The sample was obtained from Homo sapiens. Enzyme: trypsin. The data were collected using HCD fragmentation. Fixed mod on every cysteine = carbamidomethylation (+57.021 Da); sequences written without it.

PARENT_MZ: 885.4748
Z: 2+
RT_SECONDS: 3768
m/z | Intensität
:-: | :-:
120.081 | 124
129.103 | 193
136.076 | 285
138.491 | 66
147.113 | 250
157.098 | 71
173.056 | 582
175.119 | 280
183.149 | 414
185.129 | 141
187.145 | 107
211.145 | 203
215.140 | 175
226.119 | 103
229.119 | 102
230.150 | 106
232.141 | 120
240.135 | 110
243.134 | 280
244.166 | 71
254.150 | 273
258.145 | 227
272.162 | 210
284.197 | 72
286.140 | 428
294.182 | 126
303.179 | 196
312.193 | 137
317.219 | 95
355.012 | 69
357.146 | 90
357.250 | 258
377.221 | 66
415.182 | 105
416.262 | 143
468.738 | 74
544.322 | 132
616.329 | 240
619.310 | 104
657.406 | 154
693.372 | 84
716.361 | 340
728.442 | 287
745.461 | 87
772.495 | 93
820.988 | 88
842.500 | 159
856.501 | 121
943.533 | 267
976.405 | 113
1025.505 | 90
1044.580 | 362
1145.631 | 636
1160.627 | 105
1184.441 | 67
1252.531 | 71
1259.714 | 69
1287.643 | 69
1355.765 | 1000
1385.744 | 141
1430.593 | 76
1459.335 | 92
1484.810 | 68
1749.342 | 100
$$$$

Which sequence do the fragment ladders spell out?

Precursor: m/z 885.4748; charge: 2+; neutral mass: 1768.935 Da.

y series, C-terminal end first, starting from the mass of water plus a proton (19.018):
y1 175.119: +156.101 = R
y2 232.141: +57.022 = G
y3 303.179: +71.038 = A
y4 416.262: +113.083 = L/I
y5 544.322: +128.060 = Q
y6 657.406: +113.084 = L/I
y7 728.442: +71.036 = A
y8 856.501: +128.059 = Q
y9 943.533: +87.032 = S
y10 1044.580: +101.047 = T
y11 1145.631: +101.051 = T
y13 1355.765: +210.134 = tentatively L/I + P, order unknown
y14 1484.810: +129.045 = E
Last y ion to whole peptide (MH+): 285.13 = tentatively E + R, or V + W, order unknown

b ladder (N-terminus first), start = proton (1.007):
b(n) 173.056: +172.049 = tentatively D + G, order unknown
b(n) 286.140: +113.084 = L/I
b(n) 415.182: +129.042 = E

Putting the steps together: <172.049>LE<210.134>TTSQALQLAGR. This is not a full sequence. L stands for leucine or isoleucine, which have the same mass.

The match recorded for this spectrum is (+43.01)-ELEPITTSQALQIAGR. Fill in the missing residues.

172.049 = (+43.01)-E (calculated 172.048)
210.134 = PI (calculated 210.137)
Calculated mass 1768.932 Da; observed 1768.935 Da.

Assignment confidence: firm, 99%
Peak labels: 173.056 [b1] | 175.119 [y1] | 183.149 [int(PI-28)] | 185.129 [int(AL)] | 187.145 [int(IT-28)] | 211.145 [int(PI)] | 215.140 [int(IT)] | 232.141 [y2] | 243.134 [int(LE)] | 258.145 [a2] | 286.140 [b2] | 294.182 [int(PIT-18)] | 303.179 [y3] | 312.193 [int(PIT)] | 415.182 [b3] | 416.262 [y4] | 544.322 [y5] | 657.406 [y6] | 728.442 [y7] | 856.501 [y8] | 943.533 [y9] | 1044.580 [y10] | 1145.631 [y11] | 1355.765 [y13] | 1484.810 [y14]